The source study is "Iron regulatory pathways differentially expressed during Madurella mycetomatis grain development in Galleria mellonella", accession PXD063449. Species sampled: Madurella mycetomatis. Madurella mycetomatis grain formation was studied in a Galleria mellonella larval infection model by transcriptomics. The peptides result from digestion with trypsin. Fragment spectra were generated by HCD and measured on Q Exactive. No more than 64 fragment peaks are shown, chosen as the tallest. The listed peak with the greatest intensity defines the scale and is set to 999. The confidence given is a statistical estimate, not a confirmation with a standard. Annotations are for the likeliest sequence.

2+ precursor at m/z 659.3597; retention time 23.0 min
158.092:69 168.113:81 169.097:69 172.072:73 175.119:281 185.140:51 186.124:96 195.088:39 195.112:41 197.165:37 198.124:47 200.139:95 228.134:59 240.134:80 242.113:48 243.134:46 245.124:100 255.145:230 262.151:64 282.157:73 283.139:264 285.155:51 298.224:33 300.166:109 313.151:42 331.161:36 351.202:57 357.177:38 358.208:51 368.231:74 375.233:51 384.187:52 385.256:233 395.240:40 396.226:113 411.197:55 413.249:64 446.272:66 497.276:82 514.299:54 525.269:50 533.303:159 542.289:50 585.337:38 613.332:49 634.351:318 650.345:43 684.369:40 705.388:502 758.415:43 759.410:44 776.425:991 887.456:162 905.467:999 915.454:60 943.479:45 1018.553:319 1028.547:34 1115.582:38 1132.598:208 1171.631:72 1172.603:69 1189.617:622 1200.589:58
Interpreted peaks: 158.092 (y1-NH3) | 168.113 (b2-H2O) | 169.097 (b2-NH3) | 172.072 (int(GN)) | 175.119 (y1) | 186.124 (b2) | 200.139 (int(NL-CO)) | 228.134 (int(NL)) | 243.134 (int(LE)) | 245.124 (y2-NH3) | 262.151 (y2) | 282.157 (b3-H2O) | 283.139 (b3-NH3) | 285.155 (int(GNL)) | 300.166 (b3) | 331.161 (int(AATS)) | 357.177 (int(NLE)) | 358.208 (y3-NH3) | 375.233 (y3) | 385.256 (a4) | 395.240 (b4-H2O) | 396.226 (b4-NH3) | 413.249 (b4) | 446.272 (y4) | 514.299 (a5) | 525.269 (b5-NH3) | 533.303 (y5) | 542.289 (b5) | 585.337 (a6) | 613.332 (b6) | 634.351 (y6) | 650.345 (precursor-H2O^2) | 684.369 (b7) | 705.388 (y7) | 758.415 (y8-H2O) | 776.425 (y8) | 887.456 (y9-H2O) | 905.467 (y9) | 943.479 (b10) | 1018.553 (y10) | 1132.598 (y11) | 1172.603 (y12-NH3) | 1189.617 (y12)
Top candidate: KGNLEAATSALSR (prob. 0.99)
Mods: none
Theoretical neutral mass: 1316.7048 Da
Bond coverage: 12 of 12
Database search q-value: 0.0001
From protein: Glucose transporter rco-3 (MMYC01_203272, A0A175W9A8)
Position in protein: 236-248
Organism: Madurella mycetomatis
Residues whose order the peaks leave open: none